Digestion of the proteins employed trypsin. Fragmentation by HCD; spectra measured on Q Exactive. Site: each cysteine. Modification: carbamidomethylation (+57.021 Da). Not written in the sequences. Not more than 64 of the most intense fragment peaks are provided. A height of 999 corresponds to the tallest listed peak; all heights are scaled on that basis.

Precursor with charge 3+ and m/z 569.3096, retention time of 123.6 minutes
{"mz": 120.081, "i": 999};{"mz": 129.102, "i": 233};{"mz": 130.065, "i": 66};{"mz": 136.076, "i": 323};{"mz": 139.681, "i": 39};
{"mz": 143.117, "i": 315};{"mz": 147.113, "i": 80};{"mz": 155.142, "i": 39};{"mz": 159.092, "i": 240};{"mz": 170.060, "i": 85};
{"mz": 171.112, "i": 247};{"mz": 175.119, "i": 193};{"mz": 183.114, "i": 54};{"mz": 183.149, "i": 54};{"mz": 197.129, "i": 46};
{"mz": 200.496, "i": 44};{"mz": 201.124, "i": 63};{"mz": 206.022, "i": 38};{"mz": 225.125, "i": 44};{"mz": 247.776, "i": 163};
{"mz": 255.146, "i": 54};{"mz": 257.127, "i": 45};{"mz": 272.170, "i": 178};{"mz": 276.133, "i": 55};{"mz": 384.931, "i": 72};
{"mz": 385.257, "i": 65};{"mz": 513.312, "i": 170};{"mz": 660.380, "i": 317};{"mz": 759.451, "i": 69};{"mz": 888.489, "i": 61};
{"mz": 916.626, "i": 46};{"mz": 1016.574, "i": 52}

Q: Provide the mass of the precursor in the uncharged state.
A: 1704.907 Da, i.e. (m/z − 1.00728) × 3.

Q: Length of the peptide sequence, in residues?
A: A total of 14 residues.

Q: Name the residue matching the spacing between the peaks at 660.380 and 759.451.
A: The residue mass of valine (V) is 99.068, which matches the gap of 99.071.

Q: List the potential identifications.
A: GLFSVWQEVFQLPR
Assignment confidence: firm
Alternatives: nothing close

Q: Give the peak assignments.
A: immonium F = 120.08; a2 = 143.12; immonium W = 159.09; b2 = 171.11; y1 = 175.12; y2-NH3 = 255.15; y2 = 272.17; int FQ = 276.13; y3 = 385.26; y4 = 513.31; y5 = 660.38; y6 = 759.45; y7 = 888.49

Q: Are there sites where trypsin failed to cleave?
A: Count: 0.

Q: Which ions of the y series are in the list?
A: y1, y2, y3, y4, y5, y6 and y7.

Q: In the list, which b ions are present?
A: b2.

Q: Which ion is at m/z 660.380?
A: The ion y5 gives the peak at m/z 660.380; it corresponds to the last 5 residues (FQLPR), charge 1+.